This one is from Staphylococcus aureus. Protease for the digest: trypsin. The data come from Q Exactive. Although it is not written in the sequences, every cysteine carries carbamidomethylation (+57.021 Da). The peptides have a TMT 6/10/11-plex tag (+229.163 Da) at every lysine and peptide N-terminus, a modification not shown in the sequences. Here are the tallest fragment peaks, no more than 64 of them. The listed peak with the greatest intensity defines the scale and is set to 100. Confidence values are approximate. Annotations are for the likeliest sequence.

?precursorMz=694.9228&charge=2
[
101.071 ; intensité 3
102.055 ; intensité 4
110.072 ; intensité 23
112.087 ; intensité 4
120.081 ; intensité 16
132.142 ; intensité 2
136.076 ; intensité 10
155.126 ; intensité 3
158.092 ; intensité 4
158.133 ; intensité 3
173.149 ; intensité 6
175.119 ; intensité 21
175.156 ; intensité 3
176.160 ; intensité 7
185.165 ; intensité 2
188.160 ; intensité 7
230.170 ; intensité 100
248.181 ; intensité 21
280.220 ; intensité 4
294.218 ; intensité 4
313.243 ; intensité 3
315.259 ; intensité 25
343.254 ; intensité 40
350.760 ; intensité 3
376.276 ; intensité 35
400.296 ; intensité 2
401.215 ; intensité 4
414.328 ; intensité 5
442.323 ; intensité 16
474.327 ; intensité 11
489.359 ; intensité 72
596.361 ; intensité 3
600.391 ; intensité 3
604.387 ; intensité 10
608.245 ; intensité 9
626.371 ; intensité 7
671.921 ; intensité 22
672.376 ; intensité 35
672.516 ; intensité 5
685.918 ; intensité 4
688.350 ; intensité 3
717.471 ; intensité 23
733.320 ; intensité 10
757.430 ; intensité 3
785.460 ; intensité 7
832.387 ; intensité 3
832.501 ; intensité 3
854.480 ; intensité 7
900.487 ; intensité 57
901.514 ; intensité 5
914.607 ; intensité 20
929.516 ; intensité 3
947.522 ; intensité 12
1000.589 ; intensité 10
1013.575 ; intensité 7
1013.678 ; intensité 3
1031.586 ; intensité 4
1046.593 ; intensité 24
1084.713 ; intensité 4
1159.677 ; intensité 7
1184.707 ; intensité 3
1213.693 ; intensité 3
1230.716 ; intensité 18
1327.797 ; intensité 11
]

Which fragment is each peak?
intact tag	230.170
y2	489.359
b6	900.487
b4	672.376
y1	376.276
y4	717.471
b7	1013.575
Imm-E	102.055
prec-H2O^2	685.918
y3-H2O	600.391
y5	832.501

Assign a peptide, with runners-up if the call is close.
EVVDVEIK - 0.85

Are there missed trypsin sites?
It has none.

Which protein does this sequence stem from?
Nucleoid-associated protein SAV0479 (SAV0479, P67262), residues 51 to 58.

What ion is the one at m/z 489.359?
The ion at m/z 489.359 is y2, corresponding to the last 2 residues (IK), charge 1+.

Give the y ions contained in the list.
y1, y2, y4 and y5.